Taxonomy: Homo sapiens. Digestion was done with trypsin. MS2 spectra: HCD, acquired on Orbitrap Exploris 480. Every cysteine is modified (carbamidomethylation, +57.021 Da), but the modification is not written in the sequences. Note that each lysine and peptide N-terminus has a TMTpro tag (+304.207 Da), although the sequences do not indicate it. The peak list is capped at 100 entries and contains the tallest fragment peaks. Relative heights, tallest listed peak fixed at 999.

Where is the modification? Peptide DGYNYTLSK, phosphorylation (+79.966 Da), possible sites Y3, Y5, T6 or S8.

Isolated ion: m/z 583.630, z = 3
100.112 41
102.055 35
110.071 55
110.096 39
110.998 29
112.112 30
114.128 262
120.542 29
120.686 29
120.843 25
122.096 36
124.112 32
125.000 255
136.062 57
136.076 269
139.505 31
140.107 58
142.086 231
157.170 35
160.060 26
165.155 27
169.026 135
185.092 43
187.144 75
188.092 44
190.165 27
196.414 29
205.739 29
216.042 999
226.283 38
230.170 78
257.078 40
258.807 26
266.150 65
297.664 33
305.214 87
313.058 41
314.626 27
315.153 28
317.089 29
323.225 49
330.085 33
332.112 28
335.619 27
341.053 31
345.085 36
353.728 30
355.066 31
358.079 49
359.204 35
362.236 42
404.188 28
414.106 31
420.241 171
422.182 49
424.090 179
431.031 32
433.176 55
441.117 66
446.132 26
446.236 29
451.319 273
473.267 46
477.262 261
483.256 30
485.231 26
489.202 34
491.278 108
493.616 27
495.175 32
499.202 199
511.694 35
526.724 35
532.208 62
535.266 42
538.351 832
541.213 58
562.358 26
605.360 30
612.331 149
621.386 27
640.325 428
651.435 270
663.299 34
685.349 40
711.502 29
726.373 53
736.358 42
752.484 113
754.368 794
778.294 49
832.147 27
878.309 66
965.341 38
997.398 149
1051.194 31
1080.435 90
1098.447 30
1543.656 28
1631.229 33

The answer is Y5, corresponding to DGYNY(+79.97)TLSK. Looking at y4 at 752.484 and b5 at 997.398, the match is with Y5, not with T6. Take b3 at 640.325 and b4 at 754.368: this evidence fits Y5 and not Y3. The ion evidence from y2 at 538.351, y3 at 651.435 and b5 at 997.398 matches a modified Y5 and not a modification on S8.

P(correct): 99%
What each peak is: immonium Y(ph) 216.042; y2 538.351; b4 754.368; b3 640.325; y1 451.319; y3 651.435; immonium Y 136.076; b2 477.262; b1 420.241; b5 997.398; a3 612.331; y4 752.484; b6-H2O 1080.435; intact tag 305.214; a4 726.373; int(NY(+79.97)) 358.079; b4-H2O 736.358; int(Y(+79.97)T) 345.085; int(NY(+79.97)-CO) 330.085; b6 1098.447; int(Y(+79.97)T-CO) 317.089